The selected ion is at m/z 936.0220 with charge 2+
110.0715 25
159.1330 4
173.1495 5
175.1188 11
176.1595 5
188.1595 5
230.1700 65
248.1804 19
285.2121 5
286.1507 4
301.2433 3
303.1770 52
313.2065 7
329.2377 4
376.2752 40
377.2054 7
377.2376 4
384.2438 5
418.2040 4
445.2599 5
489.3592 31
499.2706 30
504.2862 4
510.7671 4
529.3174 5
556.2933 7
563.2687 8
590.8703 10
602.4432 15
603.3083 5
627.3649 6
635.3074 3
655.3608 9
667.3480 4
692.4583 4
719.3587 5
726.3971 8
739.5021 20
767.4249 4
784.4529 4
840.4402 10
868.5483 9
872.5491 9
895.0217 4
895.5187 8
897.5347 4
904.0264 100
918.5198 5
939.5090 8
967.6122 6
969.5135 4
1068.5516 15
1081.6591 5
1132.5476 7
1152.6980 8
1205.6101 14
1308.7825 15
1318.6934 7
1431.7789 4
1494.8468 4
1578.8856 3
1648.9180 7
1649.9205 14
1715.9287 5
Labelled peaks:
mz,ion
376.28,y1 +K(tmt)
489.36,y2 +L
602.44,y3 +I
739.50,y4 +H
868.55,y5 +E
967.61,y6 +V
1081.66,y7 +N
1152.70,y8 +A
1308.78,y10 +GV
1494.85,y12 +AD
377.21,b1 +(tmt)-M(ox)
563.27,b3 +AD
719.36,b5 +GV
1132.55,b9
635.31,b10++ +H
384.24,b2-CH4SO
499.27,b3-CH4SO
556.29,b4-CH4SO
655.36,b5-CH4SO
726.40,b6-CH4SO
840.44,b7-CH4SO
939.51,b8-CH4SO
1068.55,b9-CH4SO
1205.61,b10-CH4SO
1318.69,b11-CH4SO
1431.78,b12-CH4SO
904.03,precursor-CH4SO++
110.07,Imm-H
230.17,intact tag
ID: (tmt)-M(ox)ADGVANVEHILK(tmt) 99%
Cleavages seen: 10 of 12
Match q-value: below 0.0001

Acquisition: Organism of origin: Equus caballus. Conditions of this sample: strain: Warmblood; material: gluteus medius muscle; mixed groups: myofibrillar myopathy and control horses in one TMT10 set; extract: RIPA buffer protein extract, tryptic peptides. The protein sample was treated with trypsin for digestion. The instrument in this experiment was Q Exactive HF.